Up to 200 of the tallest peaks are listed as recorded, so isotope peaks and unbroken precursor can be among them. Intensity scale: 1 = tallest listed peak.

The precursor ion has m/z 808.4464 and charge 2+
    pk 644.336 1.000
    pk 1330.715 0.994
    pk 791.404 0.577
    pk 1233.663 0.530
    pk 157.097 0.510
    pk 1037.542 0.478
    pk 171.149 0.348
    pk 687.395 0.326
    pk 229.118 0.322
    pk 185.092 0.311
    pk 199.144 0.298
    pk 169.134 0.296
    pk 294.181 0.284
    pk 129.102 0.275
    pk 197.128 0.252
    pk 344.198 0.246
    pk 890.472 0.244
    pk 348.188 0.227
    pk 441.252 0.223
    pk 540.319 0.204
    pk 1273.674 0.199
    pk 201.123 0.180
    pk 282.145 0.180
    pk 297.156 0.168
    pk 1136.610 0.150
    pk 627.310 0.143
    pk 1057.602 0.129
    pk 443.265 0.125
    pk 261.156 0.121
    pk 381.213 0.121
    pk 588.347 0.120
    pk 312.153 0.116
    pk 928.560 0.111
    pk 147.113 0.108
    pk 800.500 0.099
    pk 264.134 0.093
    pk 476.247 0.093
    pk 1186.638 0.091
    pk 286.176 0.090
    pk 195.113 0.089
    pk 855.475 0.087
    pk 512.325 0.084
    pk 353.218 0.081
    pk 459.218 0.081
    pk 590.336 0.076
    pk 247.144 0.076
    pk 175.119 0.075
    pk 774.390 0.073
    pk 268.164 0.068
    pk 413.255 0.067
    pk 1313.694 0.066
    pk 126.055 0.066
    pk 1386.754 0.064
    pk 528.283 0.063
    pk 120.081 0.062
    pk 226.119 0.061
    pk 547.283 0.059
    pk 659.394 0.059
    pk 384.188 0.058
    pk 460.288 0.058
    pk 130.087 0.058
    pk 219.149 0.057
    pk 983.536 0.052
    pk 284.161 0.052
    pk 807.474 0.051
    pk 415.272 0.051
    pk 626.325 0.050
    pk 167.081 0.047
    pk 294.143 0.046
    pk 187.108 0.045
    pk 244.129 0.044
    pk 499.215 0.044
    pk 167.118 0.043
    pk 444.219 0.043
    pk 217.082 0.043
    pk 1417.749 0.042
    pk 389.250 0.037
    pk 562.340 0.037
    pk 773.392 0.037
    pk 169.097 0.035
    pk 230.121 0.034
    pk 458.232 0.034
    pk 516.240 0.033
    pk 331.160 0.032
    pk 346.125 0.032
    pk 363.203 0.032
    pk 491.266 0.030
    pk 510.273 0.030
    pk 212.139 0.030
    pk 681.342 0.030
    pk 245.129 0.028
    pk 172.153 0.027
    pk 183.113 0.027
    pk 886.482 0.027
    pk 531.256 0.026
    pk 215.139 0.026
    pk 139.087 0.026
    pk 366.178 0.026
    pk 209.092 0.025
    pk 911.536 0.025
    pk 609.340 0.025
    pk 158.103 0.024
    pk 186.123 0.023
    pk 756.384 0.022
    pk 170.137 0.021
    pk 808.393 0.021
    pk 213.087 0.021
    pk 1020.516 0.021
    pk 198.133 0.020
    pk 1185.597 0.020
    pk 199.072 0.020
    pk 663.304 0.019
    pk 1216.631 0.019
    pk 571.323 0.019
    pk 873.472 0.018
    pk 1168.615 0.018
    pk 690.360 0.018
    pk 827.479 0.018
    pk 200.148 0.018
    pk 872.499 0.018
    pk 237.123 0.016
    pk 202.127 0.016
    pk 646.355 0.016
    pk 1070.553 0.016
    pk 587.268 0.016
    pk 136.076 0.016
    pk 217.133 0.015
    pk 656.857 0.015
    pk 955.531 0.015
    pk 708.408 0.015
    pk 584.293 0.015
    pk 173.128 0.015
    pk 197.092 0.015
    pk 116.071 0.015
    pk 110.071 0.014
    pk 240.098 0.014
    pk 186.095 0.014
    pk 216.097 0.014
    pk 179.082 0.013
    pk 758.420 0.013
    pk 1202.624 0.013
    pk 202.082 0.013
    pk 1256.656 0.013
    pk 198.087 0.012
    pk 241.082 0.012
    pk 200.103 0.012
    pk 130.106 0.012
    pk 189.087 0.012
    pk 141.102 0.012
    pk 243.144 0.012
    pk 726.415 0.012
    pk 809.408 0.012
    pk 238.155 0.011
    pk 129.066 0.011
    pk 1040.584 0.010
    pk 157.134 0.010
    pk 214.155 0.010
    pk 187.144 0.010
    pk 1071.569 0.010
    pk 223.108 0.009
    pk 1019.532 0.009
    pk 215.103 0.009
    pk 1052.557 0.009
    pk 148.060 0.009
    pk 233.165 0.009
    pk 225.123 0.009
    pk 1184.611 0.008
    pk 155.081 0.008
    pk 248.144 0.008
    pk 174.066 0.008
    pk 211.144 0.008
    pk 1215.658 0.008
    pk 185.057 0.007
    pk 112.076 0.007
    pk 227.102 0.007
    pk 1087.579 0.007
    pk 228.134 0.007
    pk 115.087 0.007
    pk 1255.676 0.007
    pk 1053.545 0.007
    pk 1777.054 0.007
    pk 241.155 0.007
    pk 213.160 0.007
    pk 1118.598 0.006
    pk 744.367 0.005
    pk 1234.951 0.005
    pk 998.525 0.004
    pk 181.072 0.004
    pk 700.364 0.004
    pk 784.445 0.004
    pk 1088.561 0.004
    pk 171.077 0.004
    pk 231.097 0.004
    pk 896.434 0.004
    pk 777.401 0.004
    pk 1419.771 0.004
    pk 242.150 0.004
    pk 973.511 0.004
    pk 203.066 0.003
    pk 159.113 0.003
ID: VVSPPVFVFPAQSNK
P(correct): 0.99
Formula: C77H118N18O20
Calculated monoisotopic mass: 1614.8770 Da
Share of listed intensity explained: 71%
Bond coverage: 13 of 14
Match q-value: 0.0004
Neutral mass: 1614.878 Da
Fragment ions: 644.336 y6, 1330.715 y12, 791.404 y7, 1233.663 y11, 157.097 int(SP-CO), 1037.542 y9, 171.149 a2, 185.092 int(SP), 199.144 b2, 169.134 int(PV-CO), 294.181 int(PPV), 129.102 y1-H2O, 197.128 int(PV), 344.198 int(PVF), 890.472 y8, 348.188 y3, 441.252 int(PPVF), 540.319 int(PPVFV), 282.145 int(SPP), 297.156 int(PAQ), 1136.610 y10, 627.310 y6-NH3, 443.265 int(PVFV), 261.156 y2, 381.213 int(VSPP), 147.113 y1, 264.134 int(SPP-H2O), 476.247 y4, 286.176 b3, 195.113 int(PP), 459.218 y4-NH3, 590.336 int(PVFVF), 247.144 int(VF), 268.164 b3-H2O, 1313.694 y12-NH3, 120.081 Imm-F, 547.283 y5, 384.188 int(PAQS), 130.087 y1-NH3, 219.149 int(VF-CO), 284.161 int(VSP), 626.325 y6-H2O, 167.081 int(SP-H2O), 187.108 int(VS), 244.129 y2-NH3, 167.118 int(PP-CO), 1417.749 y13, 773.392 y7-H2O, 169.097 int(PA), 458.232 y4-H2O, 331.160 y3-NH3, 491.266 int(FVFP), 510.273 y9-H2O++, 245.129 int(FP), 172.153 a2 isotope, 158.103 int(SP-CO) isotope, 170.137 int(PV-CO) isotope, 1020.516 y9-NH3, 198.133 int(PV) isotope, 1216.631 y11-NH3, 200.148 b2 isotope, 217.133 int(FP-CO), 656.857 y12-H2O++, 708.408 b7-H2O, 186.095 int(SP) isotope, 216.097 int(QS), 202.082 int(SN), 198.087 int(QS-H2O), 200.103 int(AQ), 130.106 y1-H2O isotope, 141.102 int(PA-CO), 243.144 y2-H2O, 726.415 b7, 1019.532 y9-H2O, 1215.658 y11-H2O, 1118.598 y10-H2O, 159.113 int(VS-CO)

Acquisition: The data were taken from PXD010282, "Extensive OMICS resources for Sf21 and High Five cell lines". The study covers Spodoptera frugiperda and Trichoplusia ni. Recorded for this sample: strain: Sf21; material: cells; extract: tryptic peptides, high pH reversed-phase prefractionated; method: MaxQuant Andromeda peak list, HCD FTMS. Proteolysis: trypsin. Fragment peaks have been charge-reduced to 1+ wherever their charge could be determined.